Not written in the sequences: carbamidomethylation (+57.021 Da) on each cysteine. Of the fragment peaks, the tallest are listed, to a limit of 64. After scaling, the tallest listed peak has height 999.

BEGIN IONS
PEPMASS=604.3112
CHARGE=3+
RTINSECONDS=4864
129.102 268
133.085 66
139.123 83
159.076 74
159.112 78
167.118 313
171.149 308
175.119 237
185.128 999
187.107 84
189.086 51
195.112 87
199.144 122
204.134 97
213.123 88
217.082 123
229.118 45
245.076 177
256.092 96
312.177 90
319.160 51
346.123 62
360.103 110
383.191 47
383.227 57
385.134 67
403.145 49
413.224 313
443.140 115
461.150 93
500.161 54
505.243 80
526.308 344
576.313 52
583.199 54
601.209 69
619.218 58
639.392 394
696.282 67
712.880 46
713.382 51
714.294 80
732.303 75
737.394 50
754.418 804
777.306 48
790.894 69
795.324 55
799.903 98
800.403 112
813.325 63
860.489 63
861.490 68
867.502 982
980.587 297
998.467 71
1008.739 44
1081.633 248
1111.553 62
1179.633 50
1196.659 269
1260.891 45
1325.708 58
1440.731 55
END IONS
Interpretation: (ac)-GLGTDEDTIIDIITHR
Estimated confidence: high
Elemental formula: C77H127N21O29; Theoretical neutral mass: 1809.9109 Da; Precursor error: +0.5 ppm; Backbone bonds with an ion: 13 of 15; Source protein: Annexin A6 (ANXA6, P08133); Species: Homo sapiens; Precursor neutral mass: 1809.912 Da; Order not fixed by the main ion series: G1-L2, G3-T4
What each peak is:
159.076,internal GT
175.119,y1
185.128,a2
189.086,internal TD-CO
195.112,b2-H2O
213.123,b2
217.082,internal TD
229.118,internal ID
245.076,internal DE
312.177,y2
346.123,internal TDE
360.103,internal DED
403.145,internal GTDE
413.224,y3
461.150,internal TDED
526.308,y4
639.392,y5
737.394,y6-NH3
754.418,y6
790.894,y14-H2O^2
799.903,y14^2
800.403,y14^2 iso1
813.325,b8-H2O
867.502,y7
980.587,y8
1081.633,y9
1179.633,y10-NH3
1196.659,y10
1325.708,y11
1440.731,y12

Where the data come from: Sample source (organism): Homo sapiens. Sample conditions: clinical group: histologically normal; time: adult; material: testis; extract: SDS-PAGE gel protein fractionation; method: gel fractionation, LTQ Orbitrap Elite; fraction: 10. The digest was prepared with trypsin. Tandem mass spectra were obtained by HCD.